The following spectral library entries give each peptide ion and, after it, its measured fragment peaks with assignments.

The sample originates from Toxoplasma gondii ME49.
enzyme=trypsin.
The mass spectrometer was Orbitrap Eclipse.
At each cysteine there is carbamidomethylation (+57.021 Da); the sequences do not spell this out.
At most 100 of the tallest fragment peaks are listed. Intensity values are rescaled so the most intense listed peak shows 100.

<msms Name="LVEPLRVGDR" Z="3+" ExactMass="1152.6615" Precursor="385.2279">
<mz_values>84.044 84.081 86.096 98.060 101.071 102.055 110.071 112.087 113.071 114.103 115.086 116.071 120.081 129.102 130.087 130.097 133.042 136.076 140.082 146.682 147.113 155.117 157.109 157.134 158.093 175.119 181.097 181.497 183.149 185.128 185.165 187.145 195.114 199.107 199.181 200.181 201.124 209.092 211.145 212.140 213.160 215.139 227.176 228.173 229.119 249.160 253.167 254.160 255.146 260.972 264.208 272.172 301.670 303.213 323.255 342.178 347.169 349.236 350.220 351.212 359.207 367.246 368.232 398.229 406.742 412.232 429.216 430.242 446.237 462.258 464.248 470.738 471.263 478.280 485.268 520.797 521.299 542.301 543.326 560.312 585.313 586.300 599.316 619.318 638.367 655.393 656.395 681.379 698.394 749.395 750.389 767.401 768.417 794.465 795.450 866.476 867.467</mz_values>
<intensity_values>2 5 62 1 1 3 6 5 2 3 5 6 11 10 1 3 1 7 2 1 4 2 2 3 10 100 5 2 10 4 33 3 2 2 21 2 9 4 6 3 5 2 7 2 3 2 4 2 29 2 2 22 2 3 3 3 8 9 5 3 4 7 5 8 43 3 2 14 12 17 2 4 23 3 2 19 23 2 36 3 8 3 5 3 11 2 9 3 10 3 4 6 3 2 6 2 2</intensity_values>
<ion>"imm(E-H2O)" "" "imm(L/I)" "" "" "imm(E)" "" "imm(R-NH3)" "" "" "" "" "" "" "" "" "" "" "" "" "" "" "y1-H2O" "" "y1-NH3" "y1" "" "" "internal PL-CO" "" "a2" "" "" "" "" "" "internal VE-CO" "" "internal PL" "" "b2" "" "" "" "internal VE" "" "" "" "" "" "" "" "y5(2+)" "" "" "" "y3" "" "" "" "" "internal PLR" "" "y7-NH3(2+)" "y7(2+)" "" "" "" "y4" "y8-H2O(2+)" "" "" "y8(2+)" "" "" "y9(2+)" "y9(2+) 13C" "" "" "" "y5-NH3" "" "" "" "internal PLRVGD" "" "" "" "y6-NH3" "" "" "" "" "y7-H2O" "y7-NH3" "" ""</ion>
</msms>
Confidence: confident, 99%

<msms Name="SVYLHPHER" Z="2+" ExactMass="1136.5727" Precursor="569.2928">
<mz_values>84.080 86.096 100.170 110.071 112.087 116.784 129.102 136.075 159.112 161.168 175.119 187.108 235.120 251.150 277.155 338.171 350.171 414.213 441.224 476.248 505.281 521.243 538.275 572.320 675.334 788.417 895.434 951.483</mz_values>
<intensity_values>3 3 3 20 3 3 17 32 18 5 14 15 6 5 6 22 27 10 6 18 13 6 100 13 50 22 9 30</intensity_values>
<ion>"" "imm(L/I)" "" "imm(H)" "imm(R-NH3)" "" "" "imm(Y)" "a2" "" "y1" "b2" "internal HP" "internal LH" "internal YL" "y5(2+)" "b3" "internal YLH" "y3" "y7(2+)" "" "y4-NH3" "y4" "" "y5" "y6" "" "y7"</ion>
</msms>
Confidence: confident, 99%

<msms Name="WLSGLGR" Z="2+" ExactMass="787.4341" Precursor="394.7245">
<mz_values>72.081 86.096 100.050 110.071 112.087 115.087 116.071 130.065 132.081 142.065 143.118 144.081 145.076 157.108 158.092 159.092 160.075 168.081 170.060 171.112 172.108 173.092 173.128 175.119 187.087 190.118 196.112 198.128 200.143 210.128 213.139 215.114 227.154 232.141 238.123 240.135 255.149 258.145 272.176 283.144 296.175 300.171 311.670 315.166 324.171 328.198 343.235 345.224 352.166 367.208 377.206 385.219 386.212 402.246 454.242 455.224 459.267 471.269 472.251 489.278 499.263 537.315 567.327 584.350 585.335 602.362 612.346 657.368</mz_values>
<intensity_values>1 20 2 1 3 2 2 15 13 1 3 5 1 1 7 53 2 2 42 1 3 1 2 13 11 1 1 3 20 3 2 12 9 6 1 4 38 5 29 5 1 2 5 2 3 4 2 3 2 2 3 3 2 15 2 1 2 3 5 100 3 2 1 5 2 52 2 4</intensity_values>
<ion>"" "imm(L/I)" "" "" "imm(R-NH3)" "" "" "" "" "" "internal GL-CO" "" "" "y1-H2O" "y1-NH3" "imm(W)" "" "" "" "internal GL" "" "" "" "y1" "" "" "" "" "" "" "" "y2-NH3" "" "y2" "" "internal LSG-H2O" "" "internal LSG" "a2" "" "" "b2" "" "internal SGLG" "" "y3-NH3" "" "y3" "" "" "" "y4-NH3" "prec-NH3(2+)" "y4" "" "" "" "y5-H2O" "y5-NH3" "y5" "" "" "" "y6-H2O" "y6-NH3" "y6" "" ""</ion>
</msms>
Confidence: confident, 99%

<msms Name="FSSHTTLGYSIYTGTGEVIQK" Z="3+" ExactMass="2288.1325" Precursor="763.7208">
<mz_values>113.349 120.081 136.075 136.633 141.102 147.113 159.112 173.129 181.520 190.122 226.118 237.122 257.161 258.146 274.151 275.169 302.151 345.147 345.193 373.187 388.256 415.235 458.276 486.273 520.799 521.297 521.862 532.245 539.284 560.245 626.364 673.387 714.408 715.422 767.409 774.391 831.455 873.492 888.443 932.500 994.459 1040.579 1041.578 1063.486 1081.488 1095.572 1154.658 1176.567 1358.738 1791.635</mz_values>
<intensity_values>3 8 35 3 5 8 4 4 13 4 5 5 6 6 4 7 10 5 13 15 11 14 20 23 5 5 5 9 6 6 6 9 11 10 5 7 22 9 6 17 7 57 100 22 13 12 11 12 10 6</intensity_values>
<ion>"" "imm(F)" "imm(Y)" "" "" "y1" "" "" "" "" "" "" "y2-H2O" "y2-NH3" "" "y2" "" "" "" "" "y3" "" "" "" "" "" "" "b10-H2O(2+)" "y10-H2O(2+)" "b5" "" "y6" "" "" "" "b7" "y8" "" "" "y9" "b9" "" "" "b10-H2O" "b10" "y10" "" "b11-H2O" "" ""</ion>
</msms>
Confidence: confident, 99%

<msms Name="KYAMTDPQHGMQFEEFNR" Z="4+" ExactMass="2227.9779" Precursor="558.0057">
<mz_values>107.177 110.071 115.086 120.080 124.746 127.086 129.102 130.085 136.075 147.113 159.091 171.149 173.129 175.118 200.146 217.083 231.113 246.125 274.120 277.117 289.161 413.214 436.230 494.239 501.762 547.263 565.272 565.761 568.266 630.778 639.289 639.799 643.837 676.310 677.301 679.306 694.318 694.810 700.381 710.313 711.328 729.429 805.424 824.390 841.383 916.511</mz_values>
<intensity_values>4 16 4 66 5 5 26 10 37 7 6 11 7 21 7 7 7 9 11 8 12 7 43 7 11 11 100 15 7 12 16 10 38 15 8 12 25 25 16 17 8 7 15 11 12 17</intensity_values>
<ion>"" "imm(H)" "" "imm(F)" "" "" "" "" "imm(Y)" "" "" "" "" "y1" "" "internal TD" "" "" "" "internal FE" "y2" "" "y3" "b4" "" "y4-H2O" "y4" "" "" "b11(2+)" "" "" "" "y5-H2O" "" "" "y5" "b12(2+)" "" "b6" "" "" "" "" "y6" ""</ion>
</msms>
Confidence: fairly confident, 90%